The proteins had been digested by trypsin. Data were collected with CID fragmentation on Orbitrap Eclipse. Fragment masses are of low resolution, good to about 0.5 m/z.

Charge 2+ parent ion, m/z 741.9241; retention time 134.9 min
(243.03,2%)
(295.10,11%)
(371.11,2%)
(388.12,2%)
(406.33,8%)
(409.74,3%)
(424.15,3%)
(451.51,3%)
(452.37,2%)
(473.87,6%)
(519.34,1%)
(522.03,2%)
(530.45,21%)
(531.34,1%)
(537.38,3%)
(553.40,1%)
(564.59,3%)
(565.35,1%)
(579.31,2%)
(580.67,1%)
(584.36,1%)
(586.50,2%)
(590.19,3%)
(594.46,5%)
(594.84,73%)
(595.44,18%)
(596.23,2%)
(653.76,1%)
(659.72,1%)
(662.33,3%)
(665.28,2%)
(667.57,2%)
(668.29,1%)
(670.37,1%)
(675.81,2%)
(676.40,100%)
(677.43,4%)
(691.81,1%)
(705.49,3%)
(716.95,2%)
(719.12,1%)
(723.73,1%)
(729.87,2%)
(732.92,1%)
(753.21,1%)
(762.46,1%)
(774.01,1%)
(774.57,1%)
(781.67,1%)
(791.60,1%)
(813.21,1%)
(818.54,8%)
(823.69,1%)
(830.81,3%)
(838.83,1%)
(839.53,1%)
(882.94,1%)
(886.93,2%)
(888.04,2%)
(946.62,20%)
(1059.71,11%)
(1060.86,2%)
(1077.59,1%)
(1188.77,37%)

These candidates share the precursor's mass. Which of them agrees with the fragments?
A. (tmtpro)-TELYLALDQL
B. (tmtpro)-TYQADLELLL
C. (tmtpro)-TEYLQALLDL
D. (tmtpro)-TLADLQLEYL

D, (tmtpro)-TLADLQLEYL.

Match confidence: confident, 99%
Assignments: 1188.77: b8; 946.62: b6; 1059.71: b7; 295.10: y2; 818.54: b5; 406.33: b1; 537.38: y4; 705.49: b4; 424.15: y3; 665.28: y5; 1060.86: b7 isotope